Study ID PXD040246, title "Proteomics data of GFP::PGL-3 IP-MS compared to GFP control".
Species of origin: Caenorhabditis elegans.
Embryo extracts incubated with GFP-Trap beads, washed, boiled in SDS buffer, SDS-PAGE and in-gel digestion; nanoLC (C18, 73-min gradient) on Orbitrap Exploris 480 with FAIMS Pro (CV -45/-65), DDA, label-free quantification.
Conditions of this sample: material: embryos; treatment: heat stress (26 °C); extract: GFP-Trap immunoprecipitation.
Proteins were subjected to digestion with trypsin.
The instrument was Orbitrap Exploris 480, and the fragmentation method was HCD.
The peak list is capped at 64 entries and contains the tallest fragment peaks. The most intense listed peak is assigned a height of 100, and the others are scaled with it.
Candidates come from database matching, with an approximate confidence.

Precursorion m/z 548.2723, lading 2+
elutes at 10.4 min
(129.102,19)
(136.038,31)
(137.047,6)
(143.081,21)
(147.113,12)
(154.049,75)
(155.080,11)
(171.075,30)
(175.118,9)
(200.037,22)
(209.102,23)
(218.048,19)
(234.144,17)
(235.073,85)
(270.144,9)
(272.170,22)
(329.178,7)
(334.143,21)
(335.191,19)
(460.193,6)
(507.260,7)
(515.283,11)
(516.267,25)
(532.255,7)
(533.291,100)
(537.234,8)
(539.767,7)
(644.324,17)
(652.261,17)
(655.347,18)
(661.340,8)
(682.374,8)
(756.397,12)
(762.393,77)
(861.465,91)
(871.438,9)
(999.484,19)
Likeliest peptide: SM(ox)VTQPTTSK
Match probability: 0.99
Molecular formula: C44H78N12O18S | Theoretical neutral mass: 1094.5278 Da | Precursor mass error: +2.1 ppm
Fragment assignments:
(129.102,19) y1-18
(136.038,31) unassigned
(137.047,6) unassigned
(143.081,21) unassigned
(147.113,12) y1
(154.049,75) unassigned
(155.080,11) unassigned
(171.075,30) b2-64
(175.118,9) unassigned
(200.037,22) unassigned
(209.102,23) unassigned
(218.048,19) unassigned
(234.144,17) y2
(235.073,85) b2
(270.144,9) b3-64
(272.170,22) unassigned
(329.178,7) internal VTQ
(334.143,21) b3
(335.191,19) y3
(460.193,6) unassigned
(507.260,7) unassigned
(515.283,11) y5-18
(516.267,25) y5-17
(532.255,7) unassigned
(533.291,100) y5
(537.234,8) unassigned
(539.767,7) unassigned
(644.324,17) y6-17
(652.261,17) unassigned
(655.347,18) unassigned
(661.340,8) unassigned
(682.374,8) unassigned
(756.397,12) unassigned
(762.393,77) y7
(861.465,91) y8
(871.438,9) unassigned
(999.484,19) unassigned